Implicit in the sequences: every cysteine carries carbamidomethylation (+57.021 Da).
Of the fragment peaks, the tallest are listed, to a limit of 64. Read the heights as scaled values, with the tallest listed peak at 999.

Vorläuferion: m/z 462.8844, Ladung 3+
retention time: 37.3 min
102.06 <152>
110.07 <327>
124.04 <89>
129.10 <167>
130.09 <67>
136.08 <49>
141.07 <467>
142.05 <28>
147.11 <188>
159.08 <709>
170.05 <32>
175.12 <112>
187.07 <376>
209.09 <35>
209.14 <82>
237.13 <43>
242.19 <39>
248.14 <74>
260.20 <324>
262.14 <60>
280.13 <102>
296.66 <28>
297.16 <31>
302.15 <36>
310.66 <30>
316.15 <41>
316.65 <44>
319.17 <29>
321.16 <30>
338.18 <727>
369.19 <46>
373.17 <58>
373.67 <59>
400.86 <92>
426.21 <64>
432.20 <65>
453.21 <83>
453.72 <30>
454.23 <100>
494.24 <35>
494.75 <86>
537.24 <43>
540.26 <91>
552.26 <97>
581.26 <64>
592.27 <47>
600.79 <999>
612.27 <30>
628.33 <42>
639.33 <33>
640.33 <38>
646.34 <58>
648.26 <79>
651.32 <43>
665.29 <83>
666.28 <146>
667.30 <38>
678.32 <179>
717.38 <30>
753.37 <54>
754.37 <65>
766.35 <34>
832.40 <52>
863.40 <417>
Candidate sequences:
1. GEPDRGPPQDYR | 0.99
Modified residues: none
Calculated mass: 1385.6324 Da
Precursor mass error: -0.7 ppm
Share of listed intensity explained: 50%
Residues whose order the peaks leave open: G1-E2
Peak labels: 175.12 (y1), 338.18 (y2), 453.21 (y3), 581.26 (y4), 678.32 (y5), 832.40 (y7), 494.75 (y8 2+), 552.26 (y9 2+), 600.79 (y10 2+), 400.86 (y10 3+), 187.07 (b2), 612.27 (b6), 321.16 (y2-NH3), 537.24 (b5-H2O), 159.08 (a2), 369.19 (int PDR), 426.21 (int PDRG), 102.06 (imm E), 136.08 (imm Y)

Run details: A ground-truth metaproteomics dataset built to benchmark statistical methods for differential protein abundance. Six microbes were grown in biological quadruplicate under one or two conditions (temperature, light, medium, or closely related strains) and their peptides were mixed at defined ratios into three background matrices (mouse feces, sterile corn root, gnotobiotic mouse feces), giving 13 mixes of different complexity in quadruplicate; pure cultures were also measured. Peptides were produced with trypsin as the protease. Acquisition details: instrument Orbitrap Exploris 480, fragmentation HCD.